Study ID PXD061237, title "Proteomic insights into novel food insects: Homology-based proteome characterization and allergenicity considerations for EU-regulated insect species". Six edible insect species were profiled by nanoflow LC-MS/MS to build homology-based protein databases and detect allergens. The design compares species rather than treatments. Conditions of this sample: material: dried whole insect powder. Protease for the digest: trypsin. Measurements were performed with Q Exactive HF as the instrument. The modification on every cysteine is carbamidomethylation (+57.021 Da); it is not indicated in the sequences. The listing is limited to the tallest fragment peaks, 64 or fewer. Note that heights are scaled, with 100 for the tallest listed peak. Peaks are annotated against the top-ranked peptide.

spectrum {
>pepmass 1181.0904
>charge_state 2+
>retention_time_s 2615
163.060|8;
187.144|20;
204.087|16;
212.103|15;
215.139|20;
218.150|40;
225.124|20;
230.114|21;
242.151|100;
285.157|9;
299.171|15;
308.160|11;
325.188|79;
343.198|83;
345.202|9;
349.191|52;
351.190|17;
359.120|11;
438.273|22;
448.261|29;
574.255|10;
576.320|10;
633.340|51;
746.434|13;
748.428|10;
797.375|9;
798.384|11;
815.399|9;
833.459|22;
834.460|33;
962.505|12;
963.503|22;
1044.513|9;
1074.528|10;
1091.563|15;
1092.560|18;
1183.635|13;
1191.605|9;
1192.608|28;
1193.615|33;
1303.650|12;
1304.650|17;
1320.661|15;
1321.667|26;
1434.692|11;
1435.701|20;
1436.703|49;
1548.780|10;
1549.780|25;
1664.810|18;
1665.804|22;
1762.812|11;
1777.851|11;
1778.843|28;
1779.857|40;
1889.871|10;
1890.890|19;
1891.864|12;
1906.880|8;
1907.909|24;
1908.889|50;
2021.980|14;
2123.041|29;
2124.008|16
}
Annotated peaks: y(2) (218.150); y(3) (349.191); y(4) (448.261); y(5) (576.320); y(6) (633.340); y(8) (833.459); y(9) (962.505); y(11) (1191.605); y(13) (1434.692); b(2) (242.151); b(3) (343.198); b(2)-17 (225.124); b(3)-18 (325.188); b(4)-18 (438.273); b(7)-17 (797.375); GQV internal (285.157); LGQ internal (299.171); END internal (359.120)
Sequence: IQTIENDLDQTQESLGQVMAK, confident
Share of listed intensity explained: 41%
Bonds covered: 11 of 20
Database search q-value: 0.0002
Residues whose order the peaks leave open: I1-Q2, I4-L8, D9-Q10, T11-Q12, S14-L15, A20-K21